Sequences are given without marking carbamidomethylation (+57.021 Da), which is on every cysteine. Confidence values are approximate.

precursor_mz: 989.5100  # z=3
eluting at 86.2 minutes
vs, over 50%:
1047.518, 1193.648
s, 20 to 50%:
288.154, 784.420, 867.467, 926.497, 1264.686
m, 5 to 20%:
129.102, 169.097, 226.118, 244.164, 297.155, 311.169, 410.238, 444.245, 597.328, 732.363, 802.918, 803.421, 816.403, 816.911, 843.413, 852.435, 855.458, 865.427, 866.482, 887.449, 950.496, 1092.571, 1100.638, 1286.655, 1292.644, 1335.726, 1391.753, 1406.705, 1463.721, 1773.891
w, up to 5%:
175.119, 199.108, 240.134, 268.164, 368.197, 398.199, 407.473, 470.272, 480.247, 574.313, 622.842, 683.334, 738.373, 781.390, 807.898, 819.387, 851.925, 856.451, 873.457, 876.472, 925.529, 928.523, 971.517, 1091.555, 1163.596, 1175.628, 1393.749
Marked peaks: 129.10 y1-H2O; 169.10 internal-AP; 226.12 internal-PQ; 240.13 internal-AAP; 244.16 y2; 268.16 internal-PAV; 297.16 internal-APQ; 311.17 internal-AAAP; 410.24 internal-PAVAA; 444.25 y4; 470.27 b4; 597.33 y13^2; 732.36 b15^2; 784.42 y8; 807.90 b17-NH3^2; 816.40 b17^2; 816.91 b17^2 iso1; 843.41 b18-NH3^2; 851.93 b18^2; 855.46 y9; 867.47 b9; 887.45 b19^2; 926.50 y10; 1092.57 b11; 1163.60 b12; 1175.63 y13-H2O; 1193.65 y13; 1264.69 y14; 1292.64 b13; 1335.73 y15; 1406.71 b14; 1463.72 b15; 1773.89 b19
Top hit: ALQ[+0.9840]RPSAAAPQAENGPAAAPAVAAPAATEAPK
Probability: 80%
Close rivals: ALQRPSAAAPQ[+0.9840]AENGPAAAPAVAAPAATEAPK, 5%
From protein: Spliceosome associated factor 3, U4/U6 recycling protein (SART3, Q15020)
Organism: Homo sapiens

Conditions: Sample organism: Homo sapiens. The enzyme used for digestion was trypsin. Fragmentation mode: HCD.